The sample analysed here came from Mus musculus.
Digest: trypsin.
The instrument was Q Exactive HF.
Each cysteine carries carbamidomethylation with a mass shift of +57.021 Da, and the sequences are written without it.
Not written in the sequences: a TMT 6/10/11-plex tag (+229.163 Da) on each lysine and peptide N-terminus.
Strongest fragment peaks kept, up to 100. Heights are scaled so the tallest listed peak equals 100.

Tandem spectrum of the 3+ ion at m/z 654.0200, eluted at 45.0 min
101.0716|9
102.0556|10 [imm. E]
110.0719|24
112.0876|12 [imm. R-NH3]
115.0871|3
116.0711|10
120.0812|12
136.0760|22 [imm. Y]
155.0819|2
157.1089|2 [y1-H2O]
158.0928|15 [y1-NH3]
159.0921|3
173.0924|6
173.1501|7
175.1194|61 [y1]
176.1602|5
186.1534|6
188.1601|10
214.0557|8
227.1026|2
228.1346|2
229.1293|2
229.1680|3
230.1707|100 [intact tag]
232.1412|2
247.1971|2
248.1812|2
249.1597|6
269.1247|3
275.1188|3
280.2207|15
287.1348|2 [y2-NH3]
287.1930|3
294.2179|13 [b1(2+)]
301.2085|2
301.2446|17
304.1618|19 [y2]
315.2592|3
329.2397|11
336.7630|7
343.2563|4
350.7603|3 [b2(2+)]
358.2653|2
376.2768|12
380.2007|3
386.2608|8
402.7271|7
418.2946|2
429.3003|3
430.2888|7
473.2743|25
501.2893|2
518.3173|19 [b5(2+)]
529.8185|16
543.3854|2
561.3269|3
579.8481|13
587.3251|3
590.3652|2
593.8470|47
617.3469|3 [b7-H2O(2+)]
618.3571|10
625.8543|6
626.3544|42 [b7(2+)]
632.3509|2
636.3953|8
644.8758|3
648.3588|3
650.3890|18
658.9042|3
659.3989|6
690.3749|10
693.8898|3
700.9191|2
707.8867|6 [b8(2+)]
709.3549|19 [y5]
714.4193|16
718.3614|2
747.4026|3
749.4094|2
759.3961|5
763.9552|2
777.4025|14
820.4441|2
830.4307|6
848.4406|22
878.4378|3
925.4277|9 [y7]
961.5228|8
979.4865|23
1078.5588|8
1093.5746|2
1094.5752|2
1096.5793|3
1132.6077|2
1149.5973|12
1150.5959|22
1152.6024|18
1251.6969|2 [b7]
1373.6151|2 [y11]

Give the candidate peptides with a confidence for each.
{"KLYGDTDYLEER": "99%"}
Probable second peptide in the scan: VTMESALTAR (2+, m/z 654.37): b2 430.2888, b3 561.3269, y6 618.3571, b4 690.3749, y7 747.4026, b5 777.4025, b6 848.4406, y8 878.4378, b7 961.5228, y9 979.4865